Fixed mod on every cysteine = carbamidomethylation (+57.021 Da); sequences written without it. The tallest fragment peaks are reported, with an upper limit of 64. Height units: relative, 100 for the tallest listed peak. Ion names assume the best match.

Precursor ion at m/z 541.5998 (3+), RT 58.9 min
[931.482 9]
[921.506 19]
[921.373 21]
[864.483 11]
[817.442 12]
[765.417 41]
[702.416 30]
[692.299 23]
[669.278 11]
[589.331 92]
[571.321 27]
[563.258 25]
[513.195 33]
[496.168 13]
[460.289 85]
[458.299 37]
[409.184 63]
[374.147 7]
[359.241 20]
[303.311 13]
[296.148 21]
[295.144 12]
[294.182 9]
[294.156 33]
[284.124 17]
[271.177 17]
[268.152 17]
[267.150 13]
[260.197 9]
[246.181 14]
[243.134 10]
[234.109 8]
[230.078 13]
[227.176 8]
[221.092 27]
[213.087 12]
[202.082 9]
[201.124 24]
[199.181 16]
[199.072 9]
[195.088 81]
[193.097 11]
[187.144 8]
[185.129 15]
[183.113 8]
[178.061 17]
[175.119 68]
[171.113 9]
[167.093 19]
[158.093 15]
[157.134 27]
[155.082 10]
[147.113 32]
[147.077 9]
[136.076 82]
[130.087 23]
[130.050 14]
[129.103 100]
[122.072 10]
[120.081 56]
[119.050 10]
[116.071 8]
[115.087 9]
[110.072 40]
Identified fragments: 175.119 -> y1 +R | 359.241 -> y3 +AL | 460.289 -> y4 +T | 589.331 -> y5 +E | 702.416 -> y6 +L | 817.442 -> y7 +D | 931.482 -> y8 +N | 195.088 -> b2 +GH | 294.156 -> b3 +V | 409.184 -> b4 +D | 563.258 -> b6 +PG | 692.299 -> b7 +E | 921.373 -> b9 +ND | 158.093 -> y1-NH3 | 271.177 -> y2-NH3 | 571.321 -> y5-H2O | 167.093 -> a2 | 155.082 -> PG internal | 157.134 -> AL-CO internal | 185.129 -> AL internal | 202.082 -> ND-CO internal | 213.087 -> DP internal | 230.078 -> ND internal | 243.134 -> LE internal | 284.124 -> PGE internal | 513.195 -> PGEND internal | 110.072 -> imm(H)
Peptide: GHVDPGENDLETALR
Probability: 99%
Modifications: none | Theoretical neutral mass: 1621.7696 Da | Explained intensity: 53% | Cleavages seen: 11 of 14 | Protein match: Bis(5'-nucleosyl)-tetraphosphatase [asymmetrical] (Nudt2, P56380) | Location: 43-57 | Protein's organism: Mus musculus | Precursor neutral mass: 1621.778 Da | Order not fixed by the main ion series: G1-H2, P5-G6, A13-L14

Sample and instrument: Organism(s): Mus musculus. Experimental condition: strain: C57BL/6J; material: isolated lung alveolar type 2 cells; genotype: Sftpc I73T knock-in (I73T/CreERT). Cleavage enzyme: trypsin. The peptide ions were fragmented by HCD; the mass spectrometer was Q Exactive HF.